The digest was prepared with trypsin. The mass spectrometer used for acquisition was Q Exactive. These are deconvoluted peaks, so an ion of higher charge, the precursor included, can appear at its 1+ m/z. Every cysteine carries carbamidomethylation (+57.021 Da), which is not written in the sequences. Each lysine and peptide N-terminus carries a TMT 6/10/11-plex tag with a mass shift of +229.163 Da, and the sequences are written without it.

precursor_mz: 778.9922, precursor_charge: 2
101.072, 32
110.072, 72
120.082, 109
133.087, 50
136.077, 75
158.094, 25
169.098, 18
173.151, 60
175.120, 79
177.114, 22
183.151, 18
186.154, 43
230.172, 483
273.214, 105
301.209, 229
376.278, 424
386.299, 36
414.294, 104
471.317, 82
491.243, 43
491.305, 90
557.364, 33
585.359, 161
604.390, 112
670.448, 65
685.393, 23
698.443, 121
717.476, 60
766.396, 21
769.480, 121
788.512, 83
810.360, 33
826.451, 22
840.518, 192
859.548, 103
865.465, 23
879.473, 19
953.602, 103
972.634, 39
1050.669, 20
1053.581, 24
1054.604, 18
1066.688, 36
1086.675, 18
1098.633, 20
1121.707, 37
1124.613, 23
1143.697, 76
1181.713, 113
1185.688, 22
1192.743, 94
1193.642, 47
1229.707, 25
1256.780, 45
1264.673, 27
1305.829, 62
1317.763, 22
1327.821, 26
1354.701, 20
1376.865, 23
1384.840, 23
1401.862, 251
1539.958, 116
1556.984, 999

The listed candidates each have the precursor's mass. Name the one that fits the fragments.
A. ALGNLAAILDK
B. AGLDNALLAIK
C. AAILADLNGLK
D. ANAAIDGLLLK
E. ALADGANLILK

ALGNLAAILDK, labeled A.

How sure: secure, 99%
Assignments: 230.172 whole tag; 273.214 a1; 301.209 b1; 376.278 y1; 386.299 a2; 414.294 b2; 471.317 b3; 491.305 y2; 557.364 a4; 585.359 b4; 604.390 y3; 670.448 a5; 698.443 b5; 717.476 y4; 769.480 b6; 788.512 y5; 840.518 b7; 859.548 y6; 953.602 b8; 972.634 y7; 1066.688 b9; 1086.675 y8; 1143.697 y9; 1181.713 b10; 1256.780 y10; 1556.984 p